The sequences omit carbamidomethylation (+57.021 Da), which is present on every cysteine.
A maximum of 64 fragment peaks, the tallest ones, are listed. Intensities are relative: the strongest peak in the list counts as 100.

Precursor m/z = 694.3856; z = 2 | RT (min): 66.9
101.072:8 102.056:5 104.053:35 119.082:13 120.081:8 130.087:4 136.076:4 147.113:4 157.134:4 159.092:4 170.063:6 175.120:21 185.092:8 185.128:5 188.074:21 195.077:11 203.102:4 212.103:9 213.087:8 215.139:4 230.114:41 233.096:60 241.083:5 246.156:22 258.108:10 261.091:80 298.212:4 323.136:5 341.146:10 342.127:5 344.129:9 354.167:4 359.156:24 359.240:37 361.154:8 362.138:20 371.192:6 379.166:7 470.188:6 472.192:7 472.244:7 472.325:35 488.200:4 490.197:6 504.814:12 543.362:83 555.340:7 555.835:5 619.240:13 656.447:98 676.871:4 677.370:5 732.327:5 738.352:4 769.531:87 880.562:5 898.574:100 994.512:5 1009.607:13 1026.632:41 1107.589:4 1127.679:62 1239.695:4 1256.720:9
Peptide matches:
1) METQELLAIIAR 0.99
PTMs: none; Molecular formula: C60H106N16O19S; Bond coverage: 11 of 11; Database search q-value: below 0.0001; Source protein: ATP-dependent DNA helicase RecG (GPY51_12160, A0A6L9JPD1); Taxon: Photorhabdus laumondii; Precursor neutral mass: 1386.757 Da; Order not fixed by the main ion series: none
Fragment annotation: y1 175.120; y2 246.156; y3 359.240; y4 472.325; y5 543.362; y6 656.447; y7 769.531; y8 898.574; y9 1026.632; y10 1127.679; y11 1256.720; b2 261.091; b3 362.138; b4 490.197; b5 619.240; b6 732.327; y8-H2O 880.562; y9-NH3 1009.607; y9-H2O^2+ 504.814; y10-H2O^2+ 555.340; y10-NH3^2+ 555.835; y11-NH3 1239.695; b3-H2O 344.129; b4-H2O 472.192; a2 233.096; int LA-CO 157.134; int LA 185.128; int TQ-H2O 212.103; int TQ 230.114; int QE 258.108; int LLA 298.212; int ETQ-H2O 341.146; int ETQ 359.156; int QEL 371.192; int TQEL 472.244; int ETQE 488.200; immonium Q 101.072; immonium E 102.056; immonium M 104.053

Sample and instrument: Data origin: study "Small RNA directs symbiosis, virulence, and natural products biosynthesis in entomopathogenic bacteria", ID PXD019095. Species sampled: Photorhabdus laumondii. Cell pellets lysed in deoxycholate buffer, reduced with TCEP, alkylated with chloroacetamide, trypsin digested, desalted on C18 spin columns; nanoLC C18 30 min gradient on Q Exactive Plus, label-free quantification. Proteins were proteolysed with trypsin.